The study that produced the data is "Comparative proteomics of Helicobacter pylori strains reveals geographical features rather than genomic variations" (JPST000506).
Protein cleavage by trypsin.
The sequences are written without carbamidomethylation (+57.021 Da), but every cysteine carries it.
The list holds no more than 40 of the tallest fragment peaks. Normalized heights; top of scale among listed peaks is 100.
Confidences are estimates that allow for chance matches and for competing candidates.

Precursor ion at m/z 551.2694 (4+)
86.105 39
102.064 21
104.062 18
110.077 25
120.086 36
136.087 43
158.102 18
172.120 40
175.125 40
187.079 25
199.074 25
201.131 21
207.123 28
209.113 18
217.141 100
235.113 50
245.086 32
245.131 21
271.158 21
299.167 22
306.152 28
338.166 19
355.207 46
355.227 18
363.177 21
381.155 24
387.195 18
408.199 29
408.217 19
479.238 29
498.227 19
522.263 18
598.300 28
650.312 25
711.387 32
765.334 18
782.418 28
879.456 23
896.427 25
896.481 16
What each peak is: y2-NH3 = 201.131; a2 = 217.141; b2 = 245.131; int(YAA) = 306.152; y3 = 355.207; int(NEH) = 381.155; b3 = 408.199; b4 = 479.238; y5 = 598.300; y6 = 711.387; y7 = 782.418; y8-NH3 = 879.456; y8 = 896.481
Interpretation: MIYAANVGEEDLNALNEHAK (probable, 90%)
Calculated monoisotopic mass: 2201.0423 Da | Precursor error: +2.8 ppm | Bond coverage: 8 of 19 | Protein's organism: Helicobacter pylori | Precursor neutral mass: 2201.048 Da | Order not shown by the fragments: M1-I2, A5-L12, N16-E17, H18-K20